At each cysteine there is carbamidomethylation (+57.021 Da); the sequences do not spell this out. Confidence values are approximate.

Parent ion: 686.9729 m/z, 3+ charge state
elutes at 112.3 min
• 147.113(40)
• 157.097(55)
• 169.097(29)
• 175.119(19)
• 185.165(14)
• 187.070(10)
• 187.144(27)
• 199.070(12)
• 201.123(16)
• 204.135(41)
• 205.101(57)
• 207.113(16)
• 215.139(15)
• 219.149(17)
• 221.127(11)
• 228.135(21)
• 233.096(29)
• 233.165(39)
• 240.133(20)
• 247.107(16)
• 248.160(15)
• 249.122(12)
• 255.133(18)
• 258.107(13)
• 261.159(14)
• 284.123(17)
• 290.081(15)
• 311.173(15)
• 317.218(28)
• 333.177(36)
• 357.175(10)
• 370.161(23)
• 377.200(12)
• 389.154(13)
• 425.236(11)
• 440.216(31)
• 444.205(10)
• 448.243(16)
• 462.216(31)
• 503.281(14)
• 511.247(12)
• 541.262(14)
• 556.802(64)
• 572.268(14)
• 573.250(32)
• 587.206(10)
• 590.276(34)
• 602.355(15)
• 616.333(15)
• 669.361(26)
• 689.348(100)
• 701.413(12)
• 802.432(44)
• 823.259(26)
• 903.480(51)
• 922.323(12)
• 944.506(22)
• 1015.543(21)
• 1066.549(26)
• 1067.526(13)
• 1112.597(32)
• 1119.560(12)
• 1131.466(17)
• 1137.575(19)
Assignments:
| m/z | ion |
|---|---|
| 147.113 | y1 |
| 205.101 | a2 |
| 233.096 | b2 |
| 333.177 | y3 |
| 357.175 | internal VQE |
| 444.205 | y4-H2O |
| 462.216 | y4 |
| 572.268 | y5-H2O |
| 573.250 | y5-NH3 |
| 590.276 | y5 |
| 689.348 | y6 |
| 802.432 | y7 |
| 823.259 | b7 |
| 903.480 | y8 |
| 922.323 | b8 |
| 1066.549 | y9 |
| 1119.560 | y10-H2O |
| 1137.575 | y10 |
First choice: TMEGDCEVAYTIVQEGEK, 0.99
Modifications: only the fixed ones
Formula: C85H135N21O34S2
Calculated mass: 2057.8922 Da
Order not shown by the fragments: T1-M2, E3-E7, G16-E17

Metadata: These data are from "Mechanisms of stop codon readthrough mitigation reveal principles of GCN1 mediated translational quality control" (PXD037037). Species listed for the study: Caenorhabditis elegans and Homo sapiens. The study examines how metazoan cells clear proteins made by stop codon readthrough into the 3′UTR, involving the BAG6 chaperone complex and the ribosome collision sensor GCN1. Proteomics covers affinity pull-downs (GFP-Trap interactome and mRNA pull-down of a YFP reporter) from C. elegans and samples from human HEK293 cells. enzyme=trypsin. Fragmentation: HCD; instrument: Q Exactive HF.